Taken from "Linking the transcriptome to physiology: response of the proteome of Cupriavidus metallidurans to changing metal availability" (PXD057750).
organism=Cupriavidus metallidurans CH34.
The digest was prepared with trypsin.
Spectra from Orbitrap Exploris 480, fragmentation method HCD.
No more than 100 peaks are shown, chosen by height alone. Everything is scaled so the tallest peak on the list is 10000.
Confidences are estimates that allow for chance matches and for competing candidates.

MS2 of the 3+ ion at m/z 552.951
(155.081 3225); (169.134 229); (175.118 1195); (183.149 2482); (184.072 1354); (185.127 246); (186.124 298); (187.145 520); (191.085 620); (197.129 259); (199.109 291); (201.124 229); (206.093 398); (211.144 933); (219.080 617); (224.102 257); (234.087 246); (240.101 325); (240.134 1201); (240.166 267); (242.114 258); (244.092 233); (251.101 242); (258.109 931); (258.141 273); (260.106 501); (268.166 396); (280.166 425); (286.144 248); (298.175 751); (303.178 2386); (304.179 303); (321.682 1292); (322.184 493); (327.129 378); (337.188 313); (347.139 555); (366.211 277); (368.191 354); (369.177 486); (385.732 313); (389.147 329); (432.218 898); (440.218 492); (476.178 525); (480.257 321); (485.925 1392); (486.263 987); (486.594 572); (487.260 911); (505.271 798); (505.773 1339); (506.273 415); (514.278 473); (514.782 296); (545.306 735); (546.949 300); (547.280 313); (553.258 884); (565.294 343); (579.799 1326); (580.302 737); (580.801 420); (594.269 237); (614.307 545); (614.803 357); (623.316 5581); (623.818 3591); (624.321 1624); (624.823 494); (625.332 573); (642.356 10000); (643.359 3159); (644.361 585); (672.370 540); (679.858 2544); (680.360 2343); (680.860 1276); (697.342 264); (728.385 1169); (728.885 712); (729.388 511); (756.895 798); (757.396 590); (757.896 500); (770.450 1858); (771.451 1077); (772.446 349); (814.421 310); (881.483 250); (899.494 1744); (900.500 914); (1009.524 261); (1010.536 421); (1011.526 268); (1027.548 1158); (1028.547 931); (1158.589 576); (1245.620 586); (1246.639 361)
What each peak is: 155.081 = int(GP), 175.118 = y1, 183.149 = int(PL-CO), 184.072 = b3-H2O, 191.085 = int(SM-CO), 201.124 = int(LS), 211.144 = int(PL), 219.080 = int(SM), 224.102 = int(SGP-H2O), 242.114 = int(SGP), 258.109 = int(QE), 260.106 = int(MQ), 268.166 = int(GPL), 280.166 = int(PLS-H2O), 298.175 = int(PLS), 303.178 = y2, 304.179 = y2 isotope, 321.682 = y5++, 322.184 = y5++ isotope, 347.139 = int(SMQ), 385.732 = y6++, 389.147 = int(MQE), 432.218 = y3, 476.178 = int(SMQE), 485.925 = y12+++, 486.263 = y12+++ isotope, 486.594 = y12+++ 2nd isotope, 505.271 = y8-H2O++, 505.773 = y8-NH3++, 506.273 = y8-NH3++ isotope, 514.278 = y8++, 514.782 = y8++ isotope, 545.306 = y4, 546.949 = parent-H2O+++, 547.280 = parent-H2O+++ isotope, 579.799 = y9++, 580.302 = y9++ isotope, 580.801 = y9++ 2nd isotope, 614.307 = y10-H2O++, 614.803 = y10-H2O++ isotope, 623.316 = y10++, 623.818 = y10++ isotope, 624.321 = y10++ 2nd isotope, 624.823 = y10++ 3rd isotope, 642.356 = y5, 643.359 = y5 isotope, 644.361 = y5 2nd isotope, 679.858 = y11++, 680.360 = y11++ isotope, 680.860 = y11++ 2nd isotope, 728.385 = y12++, 728.885 = y12++ isotope, 729.388 = y12++ 2nd isotope, 756.895 = y13++, 757.396 = y13++ isotope, 757.896 = y13++ 2nd isotope, 770.450 = y6, 771.451 = y6 isotope, 881.483 = y7-H2O, 899.494 = y7, 900.500 = y7 isotope, 1010.536 = y8-NH3, 1027.548 = y8, 1028.547 = y8 isotope, 1158.589 = y9, 1245.620 = y10
Best candidate: GSGPLSMQEKPIEQR (very high, 99%)
Intensity explained: 85%
Bonds covered: 13 of 14
Measured neutral mass: 1655.831 Da
Residues the ladder does not order: G1-S2